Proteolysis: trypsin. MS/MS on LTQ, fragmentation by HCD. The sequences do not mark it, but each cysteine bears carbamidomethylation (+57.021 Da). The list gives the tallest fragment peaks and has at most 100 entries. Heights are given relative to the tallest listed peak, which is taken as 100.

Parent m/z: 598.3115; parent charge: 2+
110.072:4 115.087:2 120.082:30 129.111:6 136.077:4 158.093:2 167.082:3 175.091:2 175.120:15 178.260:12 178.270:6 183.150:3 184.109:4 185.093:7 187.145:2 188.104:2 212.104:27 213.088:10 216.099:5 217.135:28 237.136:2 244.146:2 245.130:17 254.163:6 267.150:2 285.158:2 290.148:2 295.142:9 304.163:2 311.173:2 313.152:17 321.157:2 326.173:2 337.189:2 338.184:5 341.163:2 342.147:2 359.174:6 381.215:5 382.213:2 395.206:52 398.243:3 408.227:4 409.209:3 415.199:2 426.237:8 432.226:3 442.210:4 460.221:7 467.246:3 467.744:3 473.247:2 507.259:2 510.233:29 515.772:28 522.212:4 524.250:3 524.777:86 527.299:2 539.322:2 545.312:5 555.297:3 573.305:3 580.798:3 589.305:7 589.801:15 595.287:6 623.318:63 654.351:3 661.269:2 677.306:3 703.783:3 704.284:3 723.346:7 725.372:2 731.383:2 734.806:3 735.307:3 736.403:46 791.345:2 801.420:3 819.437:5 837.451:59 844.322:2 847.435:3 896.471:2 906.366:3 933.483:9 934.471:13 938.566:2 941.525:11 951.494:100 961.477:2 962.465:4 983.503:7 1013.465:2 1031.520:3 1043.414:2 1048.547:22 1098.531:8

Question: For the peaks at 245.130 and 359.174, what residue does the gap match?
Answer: Gap 114.044: asparagine (N), residue mass 114.043.

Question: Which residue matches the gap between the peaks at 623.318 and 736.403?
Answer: Peak-to-peak difference 113.085; matches leucine or isoleucine (L/I), residue mass 113.084.

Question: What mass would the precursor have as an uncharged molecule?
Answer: The m/z less the proton mass (1.00728), all multiplied by 2, is 1194.608 Da.

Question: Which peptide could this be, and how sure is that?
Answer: FPNTLLDGYR
How sure: very high
Runners-up: none

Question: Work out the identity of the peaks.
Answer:
y1 175.12
y2 338.18
y3 395.21
y4 510.23
y5 623.32
y6 736.40
y7 837.45
y8 951.49
y9 1048.55
y9++ 524.78
b2 245.13
b3 359.17
b4 460.22
b5 573.31
b7 801.42
y1-NH3 158.09
y2-NH3 321.16
y7-H2O 819.44
y8-H2O 933.48
y8-NH3 934.47
y8-H2O++ 467.25
y9-NH3 1031.52
y9-H2O++ 515.77
b3-H2O 341.16
b3-NH3 342.15
b4-H2O 442.21
b5-H2O 555.30
a2 217.14
a4 432.23
a5 545.31
p-H2O++ 589.31
p-NH3++ 589.80
internal PN-CO 184.11
internal NT-CO 188.10
internal PN 212.10
internal NT 216.10
internal PNT-H2O 295.14
internal PNT 313.15
internal PNTL 426.24
internal PNTLL 539.32
internal PNTLLD 654.35
imm(F) 120.08
imm(Y) 136.08
y8-H2O++ M+1 467.74

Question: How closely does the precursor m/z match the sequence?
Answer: Expected m/z 598.3089; deviation +4.3 ppm.

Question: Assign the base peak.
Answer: m/z 951.494 is labelled y8, which refers to the last 8 residues (NTLLDGYR), charge 1+.

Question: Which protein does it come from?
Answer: Carbonic anhydrase (cynT, Q2K2U0), residues 4 to 13.

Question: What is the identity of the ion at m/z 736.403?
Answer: Identity of m/z 736.403: y6 - the last 6 residues (LLDGYR), charge 1+.